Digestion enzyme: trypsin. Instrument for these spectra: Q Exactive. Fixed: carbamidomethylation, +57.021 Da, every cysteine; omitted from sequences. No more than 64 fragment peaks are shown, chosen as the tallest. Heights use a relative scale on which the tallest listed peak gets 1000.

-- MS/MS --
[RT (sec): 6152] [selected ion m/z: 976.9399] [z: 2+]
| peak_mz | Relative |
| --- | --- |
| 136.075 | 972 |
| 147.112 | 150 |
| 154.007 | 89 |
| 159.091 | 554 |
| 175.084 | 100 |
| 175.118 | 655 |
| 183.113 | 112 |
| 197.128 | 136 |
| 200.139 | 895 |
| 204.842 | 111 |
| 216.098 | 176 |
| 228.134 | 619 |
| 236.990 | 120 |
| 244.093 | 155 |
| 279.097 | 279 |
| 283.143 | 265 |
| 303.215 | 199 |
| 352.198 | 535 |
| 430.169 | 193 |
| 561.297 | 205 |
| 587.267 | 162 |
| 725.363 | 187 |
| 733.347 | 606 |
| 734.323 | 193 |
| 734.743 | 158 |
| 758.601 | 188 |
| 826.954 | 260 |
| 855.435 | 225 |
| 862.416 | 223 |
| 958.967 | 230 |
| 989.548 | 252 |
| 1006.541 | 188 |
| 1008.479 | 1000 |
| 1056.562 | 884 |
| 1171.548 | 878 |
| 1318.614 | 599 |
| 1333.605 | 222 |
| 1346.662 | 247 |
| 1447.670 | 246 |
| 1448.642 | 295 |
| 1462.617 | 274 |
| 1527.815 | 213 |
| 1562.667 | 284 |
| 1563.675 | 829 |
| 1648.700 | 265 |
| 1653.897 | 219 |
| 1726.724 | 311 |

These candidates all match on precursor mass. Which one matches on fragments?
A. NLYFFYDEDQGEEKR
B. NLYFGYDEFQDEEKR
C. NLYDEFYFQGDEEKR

It's C: NLYDEFYFQGDEEKR. Count the b and y ions that match: 5 for A, 5 for B and 10 for C.

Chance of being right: 99%
Explained peaks:
- immonium Y, 136.075
- y1, 175.118
- a2, 200.139
- b2, 228.134
- int(YD), 279.097
- y2, 303.215
- y4, 561.297
- y6, 733.347
- y8, 1008.479
- y9, 1171.548
- y10, 1318.614
- y11, 1447.670
- y12, 1562.667